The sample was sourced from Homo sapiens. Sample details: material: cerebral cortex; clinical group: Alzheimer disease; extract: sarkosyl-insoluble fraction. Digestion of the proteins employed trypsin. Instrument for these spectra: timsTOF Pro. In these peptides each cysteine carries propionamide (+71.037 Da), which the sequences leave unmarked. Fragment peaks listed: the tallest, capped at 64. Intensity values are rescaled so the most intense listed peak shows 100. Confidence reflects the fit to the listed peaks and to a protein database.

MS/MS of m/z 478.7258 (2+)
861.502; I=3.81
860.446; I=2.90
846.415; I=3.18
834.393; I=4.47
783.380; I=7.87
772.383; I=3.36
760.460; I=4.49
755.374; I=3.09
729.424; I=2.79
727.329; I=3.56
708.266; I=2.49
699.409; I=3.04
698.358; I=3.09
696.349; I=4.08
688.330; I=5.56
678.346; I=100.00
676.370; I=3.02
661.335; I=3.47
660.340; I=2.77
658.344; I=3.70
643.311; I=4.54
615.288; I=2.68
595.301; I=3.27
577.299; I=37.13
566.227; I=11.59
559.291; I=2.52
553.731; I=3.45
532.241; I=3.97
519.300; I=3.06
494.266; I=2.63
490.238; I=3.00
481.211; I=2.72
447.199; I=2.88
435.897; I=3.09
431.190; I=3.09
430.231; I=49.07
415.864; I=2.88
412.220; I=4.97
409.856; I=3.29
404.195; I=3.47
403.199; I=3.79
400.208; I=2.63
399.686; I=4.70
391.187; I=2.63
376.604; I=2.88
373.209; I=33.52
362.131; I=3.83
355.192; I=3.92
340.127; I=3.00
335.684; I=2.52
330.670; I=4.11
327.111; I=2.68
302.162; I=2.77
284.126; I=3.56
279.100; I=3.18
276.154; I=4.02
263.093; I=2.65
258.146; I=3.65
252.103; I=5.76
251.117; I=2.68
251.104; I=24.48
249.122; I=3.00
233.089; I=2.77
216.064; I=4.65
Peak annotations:
* 276.154 = y2 +EK
* 373.209 = y3 +P
* 430.231 = y4 +G
* 577.299 = y5 +F
* 678.346 = y6 +T
* 279.100 = b2 +DY
* 258.146 = y2-H2O
* 412.220 = y4-H2O
* 559.291 = y5-H2O
* 660.340 = y6-H2O
* 330.670 = y6-H2O++
* 362.131 = b3-H2O
* 566.227 = b5-H2O
* 251.104 = a2
* 249.122 = int. TF
* 284.126 = int. GPE
* 403.199 = int. TFGP
* 431.190 = int. FGPE
Proposed sequence: DYTFGPEK (99%)
Intensity explained: 65%
Bond coverage: 5 of 7
From protein: Actin-related protein 2 (ACTR2, P61160)
Protein's organism: Homo sapiens
Observed mass: 955.437 Da
Termini: one end was not made by the enzyme
Stretches of unproven order: D1-Y2, E7-K8